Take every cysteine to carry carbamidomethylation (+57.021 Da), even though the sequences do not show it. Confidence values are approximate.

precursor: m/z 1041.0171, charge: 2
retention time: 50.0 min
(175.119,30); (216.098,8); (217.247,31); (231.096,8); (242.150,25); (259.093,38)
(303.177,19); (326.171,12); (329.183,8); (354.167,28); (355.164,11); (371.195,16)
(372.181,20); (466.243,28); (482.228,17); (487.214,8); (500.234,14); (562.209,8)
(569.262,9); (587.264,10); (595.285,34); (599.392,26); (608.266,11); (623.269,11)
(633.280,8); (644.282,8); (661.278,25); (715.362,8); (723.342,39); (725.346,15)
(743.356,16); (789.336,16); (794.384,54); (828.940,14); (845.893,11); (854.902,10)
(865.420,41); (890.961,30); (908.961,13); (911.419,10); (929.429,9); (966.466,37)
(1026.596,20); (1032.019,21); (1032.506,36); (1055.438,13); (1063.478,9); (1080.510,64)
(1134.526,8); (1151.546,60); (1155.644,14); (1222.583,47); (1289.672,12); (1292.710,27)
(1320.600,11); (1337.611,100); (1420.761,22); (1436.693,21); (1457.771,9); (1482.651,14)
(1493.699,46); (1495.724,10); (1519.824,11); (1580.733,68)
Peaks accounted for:
175.12 y1
355.16 int. QEP
371.20 int. LQE
562.21 b4
599.39 y5
633.28 a5
661.28 b5
789.34 b6
828.94 y14^2+
908.96 y15^2+
1026.60 y9
1032.02 precursor-H2O^2+
1032.51 precursor-NH3^2+
1055.44 b8
1155.64 y10
1292.71 y11
1420.76 y12
1482.65 b12
1519.82 y13
Peptide matches:
1. YTCHVQHEGLQEPLTLR, probability 99%
Monoisotopic mass: 2080.0160 Da; Cleavages seen: 9 of 16; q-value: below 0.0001; Precursor neutral mass: 2080.020 Da
Likely co-fragmented peptide: EELQSGVDAANTAAQEYQR [z=2] - b2 259.09, y2 303.18, y3 466.24, b4 500.23, y4 595.29, y5 723.34, b7 743.36, y6 794.38, y7 865.42, b9 929.43, y8 966.47, y9 1080.51, y10 1151.55, y11 1222.58, y12 1337.61, y14 1493.70, y15 1580.73

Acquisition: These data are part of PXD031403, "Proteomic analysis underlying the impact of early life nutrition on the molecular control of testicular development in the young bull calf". Sample organism: Bos taurus. Conditions of this sample: material: testes parenchyma. Proteins were proteolysed with trypsin. Acquired on Q Exactive with HCD.